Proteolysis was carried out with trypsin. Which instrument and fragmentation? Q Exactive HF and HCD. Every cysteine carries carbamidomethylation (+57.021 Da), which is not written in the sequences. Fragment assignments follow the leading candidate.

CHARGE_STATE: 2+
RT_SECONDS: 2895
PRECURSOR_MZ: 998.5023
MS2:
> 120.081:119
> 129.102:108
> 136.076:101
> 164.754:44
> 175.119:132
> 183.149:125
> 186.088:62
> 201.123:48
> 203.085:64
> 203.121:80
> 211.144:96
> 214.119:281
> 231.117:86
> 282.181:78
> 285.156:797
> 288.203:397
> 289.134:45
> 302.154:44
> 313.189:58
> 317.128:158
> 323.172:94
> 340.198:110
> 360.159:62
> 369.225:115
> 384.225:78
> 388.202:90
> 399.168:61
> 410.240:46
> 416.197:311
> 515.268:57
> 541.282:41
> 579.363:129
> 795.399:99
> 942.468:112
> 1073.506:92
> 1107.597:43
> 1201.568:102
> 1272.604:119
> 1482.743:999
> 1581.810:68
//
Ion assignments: 175.119 -> y1; 203.121 -> a2; 231.117 -> b2; 360.159 -> b3; 369.225 -> y3; 579.363 -> y5; 1107.597 -> y9
Candidate peptides:
* VMELMDAVDNWIPLPPR: very likely
Modifications: none | Formula: C90H142N22O25S2 | Error: -2.9 ppm | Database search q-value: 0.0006 | Neutral mass: 1994.990 Da